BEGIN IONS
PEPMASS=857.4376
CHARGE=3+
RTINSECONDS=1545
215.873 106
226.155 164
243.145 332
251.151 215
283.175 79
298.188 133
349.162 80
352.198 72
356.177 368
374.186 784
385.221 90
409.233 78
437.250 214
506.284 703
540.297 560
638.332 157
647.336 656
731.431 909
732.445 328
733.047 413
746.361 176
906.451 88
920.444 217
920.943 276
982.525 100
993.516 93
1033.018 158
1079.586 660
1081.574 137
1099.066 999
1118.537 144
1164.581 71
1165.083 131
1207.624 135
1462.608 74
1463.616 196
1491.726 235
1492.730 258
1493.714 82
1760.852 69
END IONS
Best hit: GGKMPGGPKPGGGPGMGAPGGHPKPPHR [probable, 90%]
Modifications: none; Chemical formula: C111H176N38O29S2; Theoretical neutral mass: 2569.2907 Da; Mass error: +0.1 ppm; Share of listed intensity explained: 73%; Source protein: Splicing factor, proline- and glutamine-rich (Sfpq, Q8VIJ6); Organism: Mus musculus; Precursor neutral mass: 2569.291 Da; Order not fixed by the main ion series: G1-K3, P5-G7, P8-K9, P10-M16, G17-A18, G20-H22, P23-K24, P26-R28
Explained peaks:
226.155: int PK
243.145: b3+
283.175: int GPK
349.162: int PGGH
356.177: b4-H2O+
374.186: b4+
409.233: y3+
437.250: int PGGPK
506.284: y4+
540.297: y10++
731.431: y6+
746.361: b18++
920.444: b22++
920.943: b22++ iso1
982.525: y9+
993.516: y21++
1033.018: b24++
1079.586: y10+
1099.066: y24++
1164.581: y25++
1165.083: y25++ iso1
1207.624: y12+
1491.726: b18+
1492.730: b18+ iso1
1760.852: y19+

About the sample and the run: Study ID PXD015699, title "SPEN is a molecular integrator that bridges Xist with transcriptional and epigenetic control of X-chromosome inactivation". The sample under study is from Mus musculus. Cleaved with trypsin. Which instrument and fragmentation? Q Exactive HF-X and HCD.